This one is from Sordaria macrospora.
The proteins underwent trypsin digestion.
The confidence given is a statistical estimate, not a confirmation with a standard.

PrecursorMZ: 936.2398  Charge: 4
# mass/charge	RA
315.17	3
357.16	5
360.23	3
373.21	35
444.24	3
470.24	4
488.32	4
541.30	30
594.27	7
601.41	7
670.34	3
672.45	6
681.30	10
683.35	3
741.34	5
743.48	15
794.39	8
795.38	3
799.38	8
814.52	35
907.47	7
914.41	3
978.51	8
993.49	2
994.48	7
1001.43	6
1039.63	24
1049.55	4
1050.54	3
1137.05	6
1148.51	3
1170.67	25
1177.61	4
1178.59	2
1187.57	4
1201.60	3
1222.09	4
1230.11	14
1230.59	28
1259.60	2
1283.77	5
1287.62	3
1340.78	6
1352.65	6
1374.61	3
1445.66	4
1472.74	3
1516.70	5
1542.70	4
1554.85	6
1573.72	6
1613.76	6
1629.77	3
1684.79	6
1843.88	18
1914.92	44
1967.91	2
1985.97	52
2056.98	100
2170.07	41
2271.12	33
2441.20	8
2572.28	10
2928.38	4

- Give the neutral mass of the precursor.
  3740.930 Da; that is (m/z − 1.00728) times 4.

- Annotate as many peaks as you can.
  373.21 = y3+; 444.24 = y4+; 541.30 = y5+; 670.34 = y6+; 799.38 = y7+; 914.41 = y8+; 1001.43 = y9+; 1148.51 = y10+; 1573.72 = y14+; 1843.88 = y16+; 1914.92 = y17+; 1985.97 = y18+; 993.49 = y18++; 2056.98 = y19+; 2170.07 = y20+; 2271.12 = y21+; 1201.60 = y22++; 1230.11 = y23++; 2572.28 = y24+; 2928.38 = y27+; 488.32 = b4+; 601.41 = b5+; 672.45 = b6+; 743.48 = b7+; 814.52 = b8+; 1039.63 = b10+; 1170.67 = b11+; 1283.77 = b12+; 1340.78 = b13+; 2441.20 = y23-H2O+; 1554.85 = b15-H2O+; 357.16 = PQM internal; 360.23 = IFV internal; 470.24 = PQML internal

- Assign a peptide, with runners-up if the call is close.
  KIFVLAAAPQMLGMTLAAANRPITNFSDEEPAPEK (99%)

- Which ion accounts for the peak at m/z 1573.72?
  You are looking at y14+ at m/z 1573.72, which corresponds to the last 14 residues (PITNFSDEEPAPEK), charge 1+.

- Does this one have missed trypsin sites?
  The sequence shows 1: after K1.

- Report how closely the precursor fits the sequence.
  The calculated m/z comes out at 936.2390, for an error of +0.8 ppm.